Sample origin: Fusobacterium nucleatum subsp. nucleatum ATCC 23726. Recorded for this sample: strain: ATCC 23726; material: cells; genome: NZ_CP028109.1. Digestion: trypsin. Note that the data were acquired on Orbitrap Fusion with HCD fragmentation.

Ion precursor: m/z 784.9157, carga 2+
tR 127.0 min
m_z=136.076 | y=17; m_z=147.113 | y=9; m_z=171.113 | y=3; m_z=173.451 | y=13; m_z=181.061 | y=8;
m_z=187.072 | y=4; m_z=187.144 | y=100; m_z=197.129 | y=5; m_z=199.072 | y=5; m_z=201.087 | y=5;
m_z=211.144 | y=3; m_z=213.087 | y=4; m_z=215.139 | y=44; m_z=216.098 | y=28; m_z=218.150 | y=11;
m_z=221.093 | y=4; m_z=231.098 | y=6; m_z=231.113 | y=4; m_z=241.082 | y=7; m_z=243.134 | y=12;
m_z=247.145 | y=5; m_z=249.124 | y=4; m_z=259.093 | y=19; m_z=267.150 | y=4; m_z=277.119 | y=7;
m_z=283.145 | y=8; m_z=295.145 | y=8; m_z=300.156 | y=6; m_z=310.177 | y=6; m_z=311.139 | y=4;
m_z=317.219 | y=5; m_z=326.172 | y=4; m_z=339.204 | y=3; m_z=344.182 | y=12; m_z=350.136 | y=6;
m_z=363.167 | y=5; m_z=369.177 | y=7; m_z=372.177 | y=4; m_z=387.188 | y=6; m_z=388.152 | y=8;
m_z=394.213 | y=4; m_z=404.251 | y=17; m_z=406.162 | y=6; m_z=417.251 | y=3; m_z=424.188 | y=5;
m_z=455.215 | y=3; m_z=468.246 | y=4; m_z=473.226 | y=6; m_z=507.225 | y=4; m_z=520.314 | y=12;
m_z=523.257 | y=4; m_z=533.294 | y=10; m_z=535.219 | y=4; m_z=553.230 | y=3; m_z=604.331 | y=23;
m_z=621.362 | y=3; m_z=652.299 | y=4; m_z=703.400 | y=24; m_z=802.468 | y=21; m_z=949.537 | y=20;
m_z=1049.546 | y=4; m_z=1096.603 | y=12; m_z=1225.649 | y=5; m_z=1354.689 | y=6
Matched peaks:
  147.113 y1
  218.150 y2
  317.219 y3
  404.251 y4
  533.294 y5
  604.331 y6
  703.400 y7
  802.468 y8
  949.537 y9
  1096.603 y10
  1225.649 y11
  1354.689 y12
  215.139 b2
  344.182 b3
  473.226 b4
  197.129 b2-H2O
  326.172 b3-H2O
  455.215 b4-H2O
  187.144 a2
  171.113 internal VA
  201.087 internal AE
  231.098 internal EE-CO
  241.082 internal EE-H2O
  243.134 internal LE
  247.145 internal FV
  249.124 internal EF-CO
  259.093 internal EE
  267.150 internal FF-CO
  277.119 internal EF
  295.145 internal FF
  300.156 internal VAE
  372.177 internal LEE
  387.188 internal VAES
  388.152 internal EEF-H2O
  394.213 internal FFV
  406.162 internal EEF
  417.251 internal FVVA
  424.188 internal EFF
  523.257 internal EFFV
  553.230 internal EEFF
Best hit: TLEEFFVVAESVAK
How sure: confident
Error: +2.2 ppm | Intensity explained: 74% | From protein: Pyruvate kinase (pyk, D5RFQ4) | Position in protein: 427-440